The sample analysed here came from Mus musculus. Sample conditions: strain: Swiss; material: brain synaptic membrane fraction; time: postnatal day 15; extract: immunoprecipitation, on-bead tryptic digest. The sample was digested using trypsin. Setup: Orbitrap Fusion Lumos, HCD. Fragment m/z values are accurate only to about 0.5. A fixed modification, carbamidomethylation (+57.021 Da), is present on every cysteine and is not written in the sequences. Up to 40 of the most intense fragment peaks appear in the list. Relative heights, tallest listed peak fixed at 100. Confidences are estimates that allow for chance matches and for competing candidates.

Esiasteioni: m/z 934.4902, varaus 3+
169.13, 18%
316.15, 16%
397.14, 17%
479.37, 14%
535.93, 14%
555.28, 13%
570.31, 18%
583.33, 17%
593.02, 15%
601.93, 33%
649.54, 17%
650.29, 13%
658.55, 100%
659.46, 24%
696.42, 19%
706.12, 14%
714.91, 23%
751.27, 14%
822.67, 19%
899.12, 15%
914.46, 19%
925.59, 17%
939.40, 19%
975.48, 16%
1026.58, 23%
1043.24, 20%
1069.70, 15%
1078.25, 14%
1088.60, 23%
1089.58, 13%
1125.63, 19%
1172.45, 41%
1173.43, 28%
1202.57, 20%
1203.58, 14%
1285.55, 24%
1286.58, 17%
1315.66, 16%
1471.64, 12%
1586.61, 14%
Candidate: RLSNVSSSGSINLLESPQLATLAEDVT
Reliability: 0.90
PTMs: none
Elemental formula: C118H201N33O45
Cleavages seen: 7 of 26
Organism: Mus musculus
Observed mass: 2800.449 Da
Specificity: one end was not made by the enzyme
Fragment matches: y(3)-18 at 316.15 | b(5) at 570.31 | b(12)^2+ at 601.93 | b(13)-18^2+ at 649.54 | b(13)^2+ at 658.55 | b(14)-18^2+ at 706.12 | b(14)^2+ at 714.91 | y(9)-18 at 914.46 | b(10) at 975.48 | b(21)^2+ at 1078.25 | b(11) at 1088.60 | b(11) M+1 at 1089.58 | b(22)-18^2+ at 1125.63 | b(12) at 1202.57 | b(12) M+1 at 1203.58 | b(13) at 1315.66